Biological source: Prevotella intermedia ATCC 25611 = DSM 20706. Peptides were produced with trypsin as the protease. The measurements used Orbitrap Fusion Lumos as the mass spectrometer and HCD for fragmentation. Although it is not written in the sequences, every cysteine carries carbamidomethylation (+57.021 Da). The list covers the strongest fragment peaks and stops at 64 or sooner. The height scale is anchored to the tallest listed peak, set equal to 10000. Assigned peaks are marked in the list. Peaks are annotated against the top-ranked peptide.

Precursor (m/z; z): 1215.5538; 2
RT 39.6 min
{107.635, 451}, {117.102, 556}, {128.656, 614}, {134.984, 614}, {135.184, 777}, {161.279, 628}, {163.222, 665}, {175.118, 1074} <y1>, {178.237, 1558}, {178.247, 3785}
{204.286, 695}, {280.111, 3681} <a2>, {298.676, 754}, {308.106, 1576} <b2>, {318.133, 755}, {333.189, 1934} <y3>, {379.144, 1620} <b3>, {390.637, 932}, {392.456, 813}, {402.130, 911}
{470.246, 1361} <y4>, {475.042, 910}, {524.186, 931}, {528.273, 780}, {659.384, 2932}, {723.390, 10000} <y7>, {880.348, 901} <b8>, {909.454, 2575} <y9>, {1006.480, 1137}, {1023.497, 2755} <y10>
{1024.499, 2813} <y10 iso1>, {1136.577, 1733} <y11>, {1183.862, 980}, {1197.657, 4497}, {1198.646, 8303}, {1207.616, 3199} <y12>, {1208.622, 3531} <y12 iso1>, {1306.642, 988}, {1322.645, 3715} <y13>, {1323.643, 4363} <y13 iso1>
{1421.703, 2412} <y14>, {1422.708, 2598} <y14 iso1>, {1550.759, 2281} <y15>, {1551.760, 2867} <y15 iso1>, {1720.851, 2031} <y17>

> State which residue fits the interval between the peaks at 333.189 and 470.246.
The spacing comes out at 137.057. That corresponds to histidine (H), residue mass 137.059.

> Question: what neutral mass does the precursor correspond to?
Multiplying (m/z − 1.00728) by 2 gives a neutral mass of 2429.093 Da.

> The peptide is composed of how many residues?
The peptide is 23 residues long.

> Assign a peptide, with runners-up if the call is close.
CFADDTGLEVDALNGEPGVHSAR (99%)

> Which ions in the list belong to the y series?
y1, y3, y4, y7, y9, y10, y11, y12, y13, y14, y15 and y17.

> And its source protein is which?
dITP/XTP pyrophosphatase (CTI18_02915, A0A2G8IA84), residues 64 to 86 (other genes whose proteins hold it: 12).

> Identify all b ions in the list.
b2, b3 and b8.

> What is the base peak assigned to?
mz=723.390; ion=y7; description=the last 7 residues (PGVHSAR), charge 1+